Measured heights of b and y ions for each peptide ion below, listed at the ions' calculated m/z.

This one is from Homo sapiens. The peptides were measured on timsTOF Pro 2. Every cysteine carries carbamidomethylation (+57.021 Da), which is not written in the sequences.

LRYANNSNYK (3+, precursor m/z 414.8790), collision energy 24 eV
270.192 22 [b2]
310.176 40 [y2]
424.219 38 [y3]
433.256 19 [b3]
504.293 42 [b4]
511.251 67 [y4]
565.273 31 [y9++]
618.336 100 [b5]
625.294 57 [y5]
732.379 36 [b6]
739.337 29 [y6]
810.374 11 [y7]

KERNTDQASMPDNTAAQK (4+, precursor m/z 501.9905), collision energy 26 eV
346.208 66 [y3]
372.685 87 [b6++]
417.246 89 [y4]
422.712 79 [y8++]
472.233 72 [b8++]
515.749 99 [b9++]
518.293 49 [y5]
581.269 85 [b10++]
632.336 43 [y6]
687.309 76 [b12++]
744.331 58 [b13++]
744.363 33 [b6]
747.363 100 [y7]
844.416 82 [y8]
872.422 44 [b7]
874.405 44 [y16++]
1030.491 64 [b9]

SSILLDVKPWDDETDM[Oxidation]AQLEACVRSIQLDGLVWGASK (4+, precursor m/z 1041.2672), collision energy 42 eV
288.155 12 [b3]
401.239 34 [b4]
514.324 42 [b5]
548.283 38 [y5]
629.350 41 [b6]
647.351 26 [y6]
728.419 51 [b7]
760.435 38 [y7]
856.514 51 [b8]
857.912 22 [b15++]
894.975 85 [y16++]
930.493 40 [y17++]
931.430 74 [b16++]
932.484 37 [y9]
966.948 34 [b17++]
995.015 100 [y18++]
1030.978 21 [b18++]
1045.568 44 [y10]
1051.557 58 [y19++]
1087.520 63 [b19++]
1115.586 80 [y20++]
1151.105 77 [y21++]
1332.660 30 [y24++]
1373.742 55 [y13]

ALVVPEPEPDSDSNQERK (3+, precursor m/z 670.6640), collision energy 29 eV
284.197 25 [b3]
383.265 37 [b4]
560.315 35 [y4]
588.268 34 [y10++]
701.316 41 [y12++]
761.390 29 [y6]
814.363 100 [y14++]
835.456 19 [b8]
863.898 27 [y15++]
913.432 34 [y16++]
1175.529 25 [y10]

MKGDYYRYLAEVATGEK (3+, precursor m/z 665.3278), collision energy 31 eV
260.143 18 [b2]
434.225 6 [y4]
505.262 28 [y5]
595.787 23 [b9++]
604.330 26 [y6]
618.833 22 [y11++]
631.305 17 [b10++]
695.827 25 [b11++]
733.373 21 [y7]
745.361 7 [b12++]
781.896 19 [y13++]
804.410 13 [y8]
839.410 29 [y14++]
867.920 100 [y15++]
924.435 10 [b16++]
931.968 35 [y16++]
1190.566 12 [b9]

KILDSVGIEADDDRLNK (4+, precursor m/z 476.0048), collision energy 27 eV
438.215 33 [y7++]
538.254 71 [y9++]
557.329 61 [b5]
571.309 44 [b11++]
594.796 59 [y10++]
623.307 91 [y11++]
645.368 46 [y5]
656.398 33 [b6]
713.419 49 [b7]
760.395 44 [y6]
875.422 100 [y7]
946.459 76 [y8]
1075.501 34 [y9]

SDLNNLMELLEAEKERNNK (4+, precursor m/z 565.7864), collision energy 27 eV
394.722 52 [y6++]
430.193 42 [b4]
494.762 70 [y8++]
544.236 23 [b5]
559.283 100 [y9++]
615.826 47 [y10++]
657.320 36 [b6]
660.342 23 [y5]
672.367 51 [y11++]
736.889 86 [y12++]
788.437 25 [y6]
802.409 34 [y13++]
858.951 26 [y14++]
915.973 37 [y15++]
917.403 26 [b8]
972.994 52 [y16++]
1472.770 6 [y12]

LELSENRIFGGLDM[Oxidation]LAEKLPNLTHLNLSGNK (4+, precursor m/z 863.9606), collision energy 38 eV
243.134 41 [b2]
492.267 41 [y9++]
551.798 38 [b9++]
632.336 31 [y6]
654.357 48 [y12++]
710.899 67 [y13++]
722.875 100 [b13++]
745.420 32 [y7]
774.946 35 [y14++]
796.393 54 [b14++]
839.468 23 [y15++]
842.437 49 [b7]
852.935 32 [b15++]
874.986 60 [y16++]
882.479 37 [y8]
888.453 23 [b16++]
955.521 19 [b8]
983.527 40 [y9]
1005.046 32 [y18++]
1062.560 53 [y19++]
1073.564 58 [b19++]
1102.589 21 [b9]
1147.612 23 [y21++]
1159.611 21 [b10]
1210.654 24 [y11]
1249.657 8 [y23++]
1286.178 32 [b23++]
1307.707 61 [y12]
1444.743 26 [b13]

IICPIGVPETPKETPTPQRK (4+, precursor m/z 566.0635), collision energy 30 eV
363.716 84 [y6++]
387.206 67 [b3]
414.240 100 [y7++]
431.272 65 [y3]
484.259 45 [b4]
528.325 63 [y4]
591.336 60 [y10++]
597.343 63 [b5]
629.373 38 [y5]
641.859 59 [y11++]
654.364 29 [b6]
706.381 77 [y12++]
726.426 83 [y6]
753.433 42 [b7]
754.907 84 [y13++]
768.411 17 [b14++]
804.441 5 [y14++]
827.473 15 [y7]
832.952 87 [y15++]
889.494 58 [y16++]
938.020 17 [y17++]
956.516 39 [y8]
1084.611 39 [y9]
1181.664 52 [y10]
1508.807 34 [y13]

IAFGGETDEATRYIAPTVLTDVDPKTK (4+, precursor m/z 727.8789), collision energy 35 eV
332.197 42 [b3]
376.255 35 [y3]
389.218 20 [b4]
452.243 30 [y8++]
473.308 100 [y4]
508.785 57 [y9++]
558.319 73 [y10++]
575.282 15 [b6]
588.335 40 [y5]
624.796 36 [b12++]
657.369 31 [y12++]
687.404 45 [y6]
692.888 51 [y13++]
706.328 28 [b13++]
762.870 28 [b14++]
798.389 33 [b15++]
802.430 48 [y7]
846.915 41 [b16++]
897.439 46 [b17++]
903.478 58 [y8]
909.012 54 [y16++]
920.400 49 [b9]
946.973 27 [b18++]
959.536 25 [y17++]
991.437 14 [b10]
995.054 40 [y18++]
1016.562 32 [y9]
1115.631 17 [y10]
1117.089 25 [y20++]
1161.087 27 [b22++]
1167.613 4 [y21++]
1216.678 39 [y11]
1248.585 22 [b12]
1289.156 32 [y24++]
1313.731 25 [y12]
1384.768 33 [y13]
1411.649 25 [b13]
1524.733 28 [b14]
1595.770 24 [b15]